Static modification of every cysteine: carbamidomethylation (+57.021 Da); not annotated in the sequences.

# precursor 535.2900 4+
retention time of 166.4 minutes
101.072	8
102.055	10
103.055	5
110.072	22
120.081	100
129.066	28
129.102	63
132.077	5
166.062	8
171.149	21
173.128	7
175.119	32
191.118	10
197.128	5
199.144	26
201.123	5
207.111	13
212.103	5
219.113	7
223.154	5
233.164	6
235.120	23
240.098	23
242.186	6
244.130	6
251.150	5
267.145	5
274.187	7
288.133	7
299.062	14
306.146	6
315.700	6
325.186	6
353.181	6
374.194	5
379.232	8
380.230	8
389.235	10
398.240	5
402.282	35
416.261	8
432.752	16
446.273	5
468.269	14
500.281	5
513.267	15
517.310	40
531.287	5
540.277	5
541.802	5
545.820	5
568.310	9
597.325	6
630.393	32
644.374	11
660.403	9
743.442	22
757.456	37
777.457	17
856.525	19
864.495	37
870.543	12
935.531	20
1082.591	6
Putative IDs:
- EQIKSLNNQFASFIDKVR with an M+1 precursor (prob. 0.80)
- none of these (prob. 0.20)
Precursor neutral mass: 2137.131 Da (M+1 peak)
Labelled peaks: 101.072 -> imm Q, 102.055 -> a1, 120.081 -> imm F, 173.128 -> SL-CO internal, 175.119 -> y1, 191.118 -> FA-CO internal, 201.123 -> SL internal, 219.113 -> FA internal, 240.098 -> b2-H2O, 242.186 -> IK internal, 244.130 -> DK internal, 274.187 -> y2, 288.133 -> FAS-H2O internal, 306.146 -> FAS internal, 315.700 -> y5^2, 353.181 -> b3-H2O, 380.230 -> y6-H2O^2, 389.235 -> y6^2, 402.282 -> y3, 432.752 -> y7^2, 468.269 -> y8^2, 500.281 -> y4-NH3, 517.310 -> y4, 541.802 -> y9^2, 568.310 -> b5-H2O, 597.325 -> y10-NH3^2, 630.393 -> y5, 777.457 -> y6, 864.495 -> y7, 935.531 -> y8, 1082.591 -> y9

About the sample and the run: The origin of the sample is Homo sapiens. Cytoplasmic protein fraction of PBMCs, tryptic digestion, shotgun LC-MS/MS on a Q Exactive. Conditions of this sample: material: peripheral blood mononuclear cells; treatment: inflammatory stimulation; extract: cytoplasmic protein fraction; method: Q Exactive, shotgun LC-MS/MS. Peptides were generated by digestion with trypsin. Peptides were fragmented with HCD.